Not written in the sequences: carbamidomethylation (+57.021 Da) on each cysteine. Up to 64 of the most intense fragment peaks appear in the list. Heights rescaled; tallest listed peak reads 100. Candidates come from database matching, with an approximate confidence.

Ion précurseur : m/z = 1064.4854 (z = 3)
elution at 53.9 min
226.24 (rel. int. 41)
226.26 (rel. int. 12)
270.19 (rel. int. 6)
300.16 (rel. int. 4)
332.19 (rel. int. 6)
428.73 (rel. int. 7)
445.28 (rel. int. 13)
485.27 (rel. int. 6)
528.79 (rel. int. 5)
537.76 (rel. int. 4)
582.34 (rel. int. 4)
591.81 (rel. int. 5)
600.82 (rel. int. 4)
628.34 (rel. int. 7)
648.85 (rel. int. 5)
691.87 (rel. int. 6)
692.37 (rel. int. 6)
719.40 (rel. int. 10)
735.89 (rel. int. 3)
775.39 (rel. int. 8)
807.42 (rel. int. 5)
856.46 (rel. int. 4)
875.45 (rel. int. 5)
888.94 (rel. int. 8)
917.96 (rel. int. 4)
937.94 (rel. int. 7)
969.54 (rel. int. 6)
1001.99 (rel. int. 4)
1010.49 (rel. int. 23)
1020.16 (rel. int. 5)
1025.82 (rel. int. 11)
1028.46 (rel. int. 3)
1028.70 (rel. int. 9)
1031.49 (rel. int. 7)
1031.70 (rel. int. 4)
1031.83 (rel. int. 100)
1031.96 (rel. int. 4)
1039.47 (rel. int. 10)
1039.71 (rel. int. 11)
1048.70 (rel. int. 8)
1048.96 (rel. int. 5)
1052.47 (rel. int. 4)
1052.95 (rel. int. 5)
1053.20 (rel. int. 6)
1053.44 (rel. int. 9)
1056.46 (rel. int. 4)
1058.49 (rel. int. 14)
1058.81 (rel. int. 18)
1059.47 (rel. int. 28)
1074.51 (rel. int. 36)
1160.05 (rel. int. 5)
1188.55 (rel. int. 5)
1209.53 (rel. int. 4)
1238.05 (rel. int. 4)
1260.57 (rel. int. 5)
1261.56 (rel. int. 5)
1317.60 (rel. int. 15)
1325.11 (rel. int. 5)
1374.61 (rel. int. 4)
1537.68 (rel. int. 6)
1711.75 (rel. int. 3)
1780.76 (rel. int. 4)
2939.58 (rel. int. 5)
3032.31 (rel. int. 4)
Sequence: RLPSQHHLSGS[Phospho]LSSSGYGGEPSDQSDIGGAK
How sure: weak, 50%
Not ruled out: RLPSQHHLSGSLS[Phospho]SSGYGGEPSDQSDIGGAK - weak, 40%; RLPSQHHLS[Phospho]GSLSSSGYGGEPSDQSDIGGAK - very weak, 5%
Same sequence; the site is what is uncertain.
Measured neutral mass: 3190.434 Da
Fragment matches (first sequence): [(1031.83, "precursor-H3PO4^3"), (1074.51, "y11"), (1059.47, "b20^2"), (1010.49, "b20-H3PO4^2"), (1058.81, "precursor-NH3^3"), (1317.60, "y14"), (1058.49, "precursor-H2O^3"), (445.28, "y5"), (719.40, "b6"), (888.94, "b17-H3PO4^2"), (775.39, "y8"), (937.94, "b17^2"), (428.73, "b7^2"), (270.19, "b2"), (969.54, "b8"), (1537.68, "y16"), (485.27, "b8^2"), (692.37, "b13-H3PO4^2 iso1"), (691.87, "b13-H3PO4^2"), (332.19, "y4"), (528.79, "b9^2"), (591.81, "b11-H3PO4^2"), (1160.05, "b23-H3PO4^2"), (1260.57, "y13"), (1325.11, "b26-H3PO4^2"), (807.42, "b16-H3PO4^2"), (582.34, "b5"), (856.46, "b7"), (537.76, "y11^2"), (1780.76, "y19-H2O"), (1711.75, "y18")]

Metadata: The sample was obtained from Arabidopsis thaliana. The study tracks how the Arabidopsis phosphoproteome responds to abscisic acid over time in shoots and roots. Two-week-old wild-type Col-0 seedlings were treated with 50 µM ABA for 0, 15, 30 and 90 min, with three independent biological replicates per condition. Experimental condition: strain: Col-0; genotype: wild type; material: root; treatment: abscisic acid (ABA); dose: 50 µM; time: 0 min; extract: phosphopeptide enrichment (HAMMOC). Protease used: trypsin. Fragment spectra were generated by HCD and measured on Q Exactive.